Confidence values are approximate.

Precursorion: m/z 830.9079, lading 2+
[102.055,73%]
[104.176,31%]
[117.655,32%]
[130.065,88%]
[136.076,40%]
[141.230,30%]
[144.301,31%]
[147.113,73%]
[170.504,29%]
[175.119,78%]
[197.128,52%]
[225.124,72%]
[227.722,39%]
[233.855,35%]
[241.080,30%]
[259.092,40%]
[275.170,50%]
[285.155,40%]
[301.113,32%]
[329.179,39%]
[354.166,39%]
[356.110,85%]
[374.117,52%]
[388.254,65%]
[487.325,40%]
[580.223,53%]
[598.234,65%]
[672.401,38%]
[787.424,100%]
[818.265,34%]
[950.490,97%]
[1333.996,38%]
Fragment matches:
  102.055 imm E
  136.076 imm Y
  147.113 y1+
  197.128 a2+
  225.124 b2+
  241.080 internal EE-H2O
  259.092 internal EE
  275.170 y2+
  285.155 internal GQV
  301.113 internal DGQ
  354.166 b3+
  356.110 internal EED-H2O
  374.117 internal EED
  388.254 y3+
  487.325 y4+
  580.223 b5-H2O+
  598.234 b5+
  672.401 y6+
  787.424 y7+
  950.490 y8+
Match: (pyro)-QLEEDLYDGQVLQK
P(correct): 0.99
Modifications: cyclisation to pyroglutamate on the N-terminus; Precursor error: +1.2 ppm; Backbone bonds with an ion: 10 of 13; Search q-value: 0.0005; Protein: Beta-parvin (PARVB, Q9HBI1); Protein positions: 110-123

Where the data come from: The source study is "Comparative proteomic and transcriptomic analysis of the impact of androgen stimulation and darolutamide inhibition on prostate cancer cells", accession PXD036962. The sample was taken from Homo sapiens. The sample: strain: VCaP; material: prostate cancer cell line. Protein digestion was performed with trypsin. Measured on Q Exactive Plus (HCD).